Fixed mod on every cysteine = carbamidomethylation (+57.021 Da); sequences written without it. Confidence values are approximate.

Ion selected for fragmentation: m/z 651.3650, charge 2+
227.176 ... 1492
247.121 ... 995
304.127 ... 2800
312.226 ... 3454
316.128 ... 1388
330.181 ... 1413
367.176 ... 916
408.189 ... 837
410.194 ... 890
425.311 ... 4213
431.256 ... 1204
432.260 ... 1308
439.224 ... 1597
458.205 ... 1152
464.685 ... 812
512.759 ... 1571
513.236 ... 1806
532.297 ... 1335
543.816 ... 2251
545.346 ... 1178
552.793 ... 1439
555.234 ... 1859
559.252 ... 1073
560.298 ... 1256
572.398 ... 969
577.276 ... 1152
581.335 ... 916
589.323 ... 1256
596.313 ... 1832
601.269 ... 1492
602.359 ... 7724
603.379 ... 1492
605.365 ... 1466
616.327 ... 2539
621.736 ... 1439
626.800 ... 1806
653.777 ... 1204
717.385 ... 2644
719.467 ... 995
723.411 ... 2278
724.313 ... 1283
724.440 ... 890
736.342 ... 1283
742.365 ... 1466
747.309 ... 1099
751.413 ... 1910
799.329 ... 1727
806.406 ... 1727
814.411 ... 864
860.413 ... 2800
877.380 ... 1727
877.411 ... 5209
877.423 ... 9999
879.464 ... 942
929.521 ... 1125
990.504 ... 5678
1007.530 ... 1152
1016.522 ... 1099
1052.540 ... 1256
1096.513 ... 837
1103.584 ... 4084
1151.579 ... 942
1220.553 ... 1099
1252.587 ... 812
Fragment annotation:
| m/z | ion |
|---|---|
| 545.346 | y5 |
| 602.359 | y6 |
| 717.385 | y7 |
| 877.423 | y8 |
| 990.504 | y9 |
| 1103.584 | y10 |
| 312.226 | b3 |
| 425.311 | b4 |
Suggested sequence: VVLLCDGSGLIR (almost certain, 99%)
Elemental formula: C56H100N16O17S
Calculated monoisotopic mass: 1300.7173 Da
Bond coverage: 6 of 11
From protein: Fumarylacetoacetate hydrolase family protein (xylX, A0A0H3C4T2)
Protein's organism: Caulobacter vibrioides

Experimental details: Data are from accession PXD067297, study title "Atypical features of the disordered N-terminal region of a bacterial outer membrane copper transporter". The biological material was derived from Caulobacter vibrioides NA1000. Protease used: trypsin. Spectra were acquired on timsTOF Pro.